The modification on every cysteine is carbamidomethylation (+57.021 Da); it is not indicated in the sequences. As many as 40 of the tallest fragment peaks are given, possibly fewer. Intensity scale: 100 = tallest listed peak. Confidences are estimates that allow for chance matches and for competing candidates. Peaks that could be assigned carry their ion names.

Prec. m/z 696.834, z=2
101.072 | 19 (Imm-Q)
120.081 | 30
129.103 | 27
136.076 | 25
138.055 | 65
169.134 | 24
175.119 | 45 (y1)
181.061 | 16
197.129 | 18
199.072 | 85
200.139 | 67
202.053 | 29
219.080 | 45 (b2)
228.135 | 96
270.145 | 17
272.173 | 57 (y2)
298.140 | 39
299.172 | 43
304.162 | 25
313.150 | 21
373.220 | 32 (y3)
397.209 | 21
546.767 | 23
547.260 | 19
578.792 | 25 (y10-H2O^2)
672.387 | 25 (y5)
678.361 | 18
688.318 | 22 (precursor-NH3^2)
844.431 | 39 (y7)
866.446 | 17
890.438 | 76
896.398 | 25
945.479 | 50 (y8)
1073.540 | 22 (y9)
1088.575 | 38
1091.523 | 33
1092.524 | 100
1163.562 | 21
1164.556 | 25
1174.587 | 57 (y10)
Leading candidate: AM[Oxidation]TQTGDWLTPR
Reliability: near certain
Competing matches: none close
Mods: oxidation on M2
Elemental formula: C59H93N17O20S
Monoisotopic mass: 1391.6503 Da
Share of listed intensity explained: 30%
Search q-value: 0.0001

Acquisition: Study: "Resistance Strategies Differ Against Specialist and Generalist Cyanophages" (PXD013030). The protease here was trypsin. Note that the data were acquired on Q Exactive with HCD fragmentation.